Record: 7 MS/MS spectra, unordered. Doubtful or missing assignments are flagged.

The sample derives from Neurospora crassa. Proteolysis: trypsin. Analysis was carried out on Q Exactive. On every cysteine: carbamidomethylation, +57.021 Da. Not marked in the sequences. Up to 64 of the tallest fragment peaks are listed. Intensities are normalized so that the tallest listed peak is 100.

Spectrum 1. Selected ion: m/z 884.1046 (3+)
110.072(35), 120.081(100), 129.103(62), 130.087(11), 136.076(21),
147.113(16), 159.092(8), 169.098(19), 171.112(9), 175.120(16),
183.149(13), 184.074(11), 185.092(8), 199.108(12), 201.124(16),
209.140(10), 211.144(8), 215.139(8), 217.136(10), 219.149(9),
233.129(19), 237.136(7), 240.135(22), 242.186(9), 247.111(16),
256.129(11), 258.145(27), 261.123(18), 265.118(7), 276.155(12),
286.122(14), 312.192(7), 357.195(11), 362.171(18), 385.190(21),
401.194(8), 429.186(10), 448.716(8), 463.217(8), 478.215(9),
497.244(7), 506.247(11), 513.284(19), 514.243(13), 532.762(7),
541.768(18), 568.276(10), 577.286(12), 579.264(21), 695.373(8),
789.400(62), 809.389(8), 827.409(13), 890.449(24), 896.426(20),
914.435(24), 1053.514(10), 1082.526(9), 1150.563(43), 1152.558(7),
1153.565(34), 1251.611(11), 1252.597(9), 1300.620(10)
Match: GFSHPTTVSPAAFVTPYTPLTSDEK [99%]
Bonds covered: 16 of 24
Order not shown by the fragments: G1-H4, P5-V8, P19-L20, S22-D23
Labelled peaks: 147.113 y1; 276.155 y2; 478.215 y4; 579.264 y5; 789.400 y7; 890.449 y8; 1053.514 y9; 1150.563 y10; 1251.611 y11; 429.186 b4; 827.409 b8; 914.435 b9; 506.247 b10^2; 1082.526 b11; 541.768 b11^2; 1153.565 b12; 577.286 b12^2; 1300.620 b13; 1252.597 b24^2; 129.103 y1-18; 130.087 y1-17; 258.145 y2-18; 809.389 b8-18; 896.426 b9-18; 448.716 b9-18^2; 497.244 b10-18^2; 532.762 b11-18^2; 568.276 b12-18^2; 401.194 a4; 169.098 int(PA); 171.112 int(PT-28); 183.149 int(PL-28); 185.092 int(SP); 199.108 int(PT); 201.124 int(TV); 211.144 int(PL); 215.139 int(LT); 233.129 int(PY-28); 240.135 int(PAA); 256.129 int(SPA); 261.123 int(PY); 265.118 int(YT); 312.192 int(TPL); 362.171 int(TPY); 463.217 int(TPYT); 110.072 H immonium; 120.081 F immonium; 136.076 Y immonium

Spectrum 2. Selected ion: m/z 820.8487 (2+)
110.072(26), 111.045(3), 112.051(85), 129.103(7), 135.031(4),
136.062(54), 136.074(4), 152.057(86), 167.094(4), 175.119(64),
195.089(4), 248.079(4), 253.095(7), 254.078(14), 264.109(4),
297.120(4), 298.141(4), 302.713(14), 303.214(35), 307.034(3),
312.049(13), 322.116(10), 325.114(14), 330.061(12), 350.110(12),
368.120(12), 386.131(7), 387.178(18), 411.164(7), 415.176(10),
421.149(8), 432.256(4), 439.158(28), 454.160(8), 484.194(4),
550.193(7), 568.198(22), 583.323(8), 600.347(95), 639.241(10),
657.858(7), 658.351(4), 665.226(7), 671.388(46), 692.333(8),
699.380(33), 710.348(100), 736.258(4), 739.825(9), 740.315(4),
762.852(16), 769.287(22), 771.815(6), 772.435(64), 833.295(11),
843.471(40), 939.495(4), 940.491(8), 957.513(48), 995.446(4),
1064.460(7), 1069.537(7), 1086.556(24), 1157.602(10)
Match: GGSS(ph)DAENATAPAEKR [70%]; alternatively GGS(ph)SDAENATAPAEKR [30%]
Labelled peaks (first sequence): 175.119 y1; 303.214 y2; 432.256 y3; 600.347 y5; 671.388 y6; 772.435 y7; 843.471 y8; 957.513 y9; 1086.556 y10; 1157.602 y11; 583.323 y5-17; 939.495 y9-18; 940.491 y9-17; 1069.537 y10-17; 386.131 b5-98; 298.141 int(PAE)

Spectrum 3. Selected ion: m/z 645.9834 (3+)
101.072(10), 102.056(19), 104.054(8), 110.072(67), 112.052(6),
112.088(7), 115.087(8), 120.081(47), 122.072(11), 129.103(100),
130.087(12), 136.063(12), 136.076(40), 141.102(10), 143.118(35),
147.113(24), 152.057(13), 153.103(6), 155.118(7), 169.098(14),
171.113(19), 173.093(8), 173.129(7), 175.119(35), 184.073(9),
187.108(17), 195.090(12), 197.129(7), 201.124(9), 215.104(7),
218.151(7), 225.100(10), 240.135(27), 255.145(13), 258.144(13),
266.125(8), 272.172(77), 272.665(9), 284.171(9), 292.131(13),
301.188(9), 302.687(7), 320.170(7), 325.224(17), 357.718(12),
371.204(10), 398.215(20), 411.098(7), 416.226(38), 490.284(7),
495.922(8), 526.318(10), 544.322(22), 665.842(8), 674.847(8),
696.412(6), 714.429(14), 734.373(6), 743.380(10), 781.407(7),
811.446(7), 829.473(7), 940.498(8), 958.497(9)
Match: GLS(ph)LHGAYVEDGLKGSPR [99%]
Bonds covered: 9 of 17
Order not shown by the fragments: G1-L2, S3-L4, G6-V9, E10-D11, G12-L13, G15-S16
Labelled peaks: 175.119 y1; 272.172 y2; 416.226 y4; 544.322 y5; 272.665 y5^2; 714.429 y7; 357.718 y7^2; 958.497 y9; 674.847 y13^2; 743.380 y14^2; 171.113 b2; 255.145 y2-17; 398.215 y4-18; 696.412 y7-18; 811.446 y8-18; 665.842 y13-18^2; 734.373 y14-18^2; 153.103 b2-18; 240.135 b3-98; 490.284 b5-98; 781.407 b8-98; 143.118 a2; 195.090 int(HG); 266.125 int(HGA); 292.131 int(GAY); 102.056 E immonium; 110.072 H immonium; 112.088 R-17 immonium; 136.076 Y immonium

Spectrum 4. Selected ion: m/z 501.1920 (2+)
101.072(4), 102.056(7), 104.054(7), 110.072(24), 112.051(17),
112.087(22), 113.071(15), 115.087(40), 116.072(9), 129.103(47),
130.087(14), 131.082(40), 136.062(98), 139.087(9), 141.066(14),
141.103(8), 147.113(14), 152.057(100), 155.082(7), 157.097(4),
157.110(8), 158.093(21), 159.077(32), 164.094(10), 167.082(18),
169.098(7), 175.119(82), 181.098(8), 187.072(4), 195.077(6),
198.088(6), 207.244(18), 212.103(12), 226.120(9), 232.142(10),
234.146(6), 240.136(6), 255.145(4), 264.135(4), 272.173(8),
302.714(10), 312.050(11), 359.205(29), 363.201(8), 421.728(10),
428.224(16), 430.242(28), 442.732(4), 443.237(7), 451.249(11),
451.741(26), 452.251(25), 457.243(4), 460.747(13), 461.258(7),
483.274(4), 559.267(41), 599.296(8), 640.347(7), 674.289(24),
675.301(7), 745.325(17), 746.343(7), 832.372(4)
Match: ASADMS(ph)PSR [98%]
Bonds covered: 3 of 8
Order not shown by the fragments: A1-S2, A3-S6, P7-S8
Labelled peaks: 175.119 y1; 359.205 y3; 159.077 b2; 157.110 y1-18; 158.093 y1-17; 428.224 y4-98; 559.267 y5-98; 674.289 y6-98; 745.325 y7-98; 832.372 y8-98; 141.066 b2-18; 212.103 b3-18; 131.082 a2; 104.054 M immonium; 112.087 R-17 immonium

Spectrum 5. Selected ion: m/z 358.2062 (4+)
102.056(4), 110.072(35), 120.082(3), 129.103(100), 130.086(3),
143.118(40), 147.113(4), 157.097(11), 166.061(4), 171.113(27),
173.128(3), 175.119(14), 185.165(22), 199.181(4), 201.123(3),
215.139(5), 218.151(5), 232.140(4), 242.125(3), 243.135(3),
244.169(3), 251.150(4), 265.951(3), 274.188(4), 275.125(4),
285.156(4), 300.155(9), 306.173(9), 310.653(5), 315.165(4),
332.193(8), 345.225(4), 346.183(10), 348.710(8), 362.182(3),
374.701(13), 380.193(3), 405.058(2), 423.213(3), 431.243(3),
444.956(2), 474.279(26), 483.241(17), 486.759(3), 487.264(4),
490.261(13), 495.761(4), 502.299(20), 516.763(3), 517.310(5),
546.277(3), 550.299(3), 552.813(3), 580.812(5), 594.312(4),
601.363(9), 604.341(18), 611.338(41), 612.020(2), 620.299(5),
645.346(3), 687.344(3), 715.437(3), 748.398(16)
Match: GVIGLEIHHGNRK [99%]
Bonds covered: 8 of 12
Order not shown by the fragments: G1-V2, G4-L5, G10-R12
Labelled peaks: 147.113 y1; 474.279 y4; 611.338 y5; 306.173 y5^2; 748.398 y6; 374.701 y6^2; 431.243 y7^2; 495.761 y8^2; 580.812 y10^2; 157.097 b2; 130.086 y1-17; 594.312 y5-17; 486.759 y8-18^2; 129.103 a2; 143.118 int(IG-28); 171.113 int(IG); 215.139 int(LE-28); 243.135 int(LE); 251.150 int(IH); 275.125 int(HH); 300.155 int(GLE); 362.182 int(EIH-18); 380.193 int(EIH); 102.056 E immonium; 110.072 H immonium; 487.264 y8-18^2+i

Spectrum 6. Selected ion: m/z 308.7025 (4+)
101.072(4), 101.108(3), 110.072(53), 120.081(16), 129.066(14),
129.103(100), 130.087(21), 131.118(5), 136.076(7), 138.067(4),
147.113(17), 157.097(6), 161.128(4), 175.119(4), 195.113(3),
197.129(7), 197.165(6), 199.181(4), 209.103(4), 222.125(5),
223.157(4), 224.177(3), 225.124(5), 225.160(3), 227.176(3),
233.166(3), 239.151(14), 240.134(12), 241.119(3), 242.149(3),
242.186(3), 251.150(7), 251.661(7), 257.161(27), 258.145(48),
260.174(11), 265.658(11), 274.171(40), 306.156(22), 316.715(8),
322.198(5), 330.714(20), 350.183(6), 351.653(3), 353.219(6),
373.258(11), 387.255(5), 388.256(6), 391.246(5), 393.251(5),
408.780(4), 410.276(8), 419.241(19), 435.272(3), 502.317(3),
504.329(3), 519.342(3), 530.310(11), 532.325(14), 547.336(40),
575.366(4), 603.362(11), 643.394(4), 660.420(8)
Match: KLPAHLLALQK [99%]
Bonds covered: 7 of 10
Order not shown by the fragments: K1-L2, P3-A4, L9-Q10
Labelled peaks: 147.113 y1; 388.256 y3; 242.186 b2; 410.276 b4; 547.336 b5; 274.171 b5^2; 660.420 b6; 330.714 b6^2; 387.255 b7^2; 129.103 y1-18; 130.087 y1-17; 257.161 y2-18; 258.145 y2-17; 224.177 b2-18; 225.160 b2-17; 393.251 b4-17; 197.129 b4-17^2; 530.310 b5-17; 265.658 b5-17^2; 643.394 b6-17; 322.198 b6-17^2; 101.108 a1; 519.342 a5; 199.181 int(LL-28); 209.103 int(AH); 223.157 int(HL-28); 227.176 int(LL); 242.149 int(LQ); 251.150 int(HL); 306.156 int(PAH); 419.241 int(LPAH); 435.272 int(AHLL); 532.325 int(PAHLL); 603.362 int(PAHLLA); 101.072 Q immonium; 110.072 H immonium

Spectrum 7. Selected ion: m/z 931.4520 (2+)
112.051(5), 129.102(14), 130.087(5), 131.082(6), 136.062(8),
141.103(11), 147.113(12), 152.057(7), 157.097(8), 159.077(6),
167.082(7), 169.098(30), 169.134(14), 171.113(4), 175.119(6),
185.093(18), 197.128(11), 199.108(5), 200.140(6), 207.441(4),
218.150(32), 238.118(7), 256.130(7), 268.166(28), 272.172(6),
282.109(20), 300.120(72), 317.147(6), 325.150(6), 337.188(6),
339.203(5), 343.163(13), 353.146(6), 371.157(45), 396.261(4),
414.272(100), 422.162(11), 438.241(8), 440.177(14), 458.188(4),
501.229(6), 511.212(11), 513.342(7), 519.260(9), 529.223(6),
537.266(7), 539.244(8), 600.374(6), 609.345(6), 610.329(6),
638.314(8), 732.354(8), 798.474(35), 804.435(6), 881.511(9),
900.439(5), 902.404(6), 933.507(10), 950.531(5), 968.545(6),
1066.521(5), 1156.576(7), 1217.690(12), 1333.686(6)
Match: SAPSDAPAVST(ph)PTSVPVAK [80%]; alternatively SAPSDAPAVS(ph)TPTSVPVAK [20%]
Labelled peaks (first sequence): 147.113 y1; 218.150 y2; 414.272 y4; 513.342 y5; 600.374 y6; 798.474 y8; 1066.521 y10; 1333.686 y13; 159.077 b2; 256.130 b3; 343.163 b4; 458.188 b5; 529.223 b6; 129.102 y1-18; 130.087 y1-17; 200.140 y2-18; 396.261 y4-18; 881.511 y9-98; 968.545 y10-98; 238.118 b3-18; 325.150 b4-18; 440.177 b5-18; 511.212 b6-18; 131.082 a2; 501.229 a6; 268.166 int(PAV); 282.109 int(PSD-18); 300.120 int(PSD); 339.203 int(APAV); 371.157 int(APSD); 539.244 int(PSDAPA)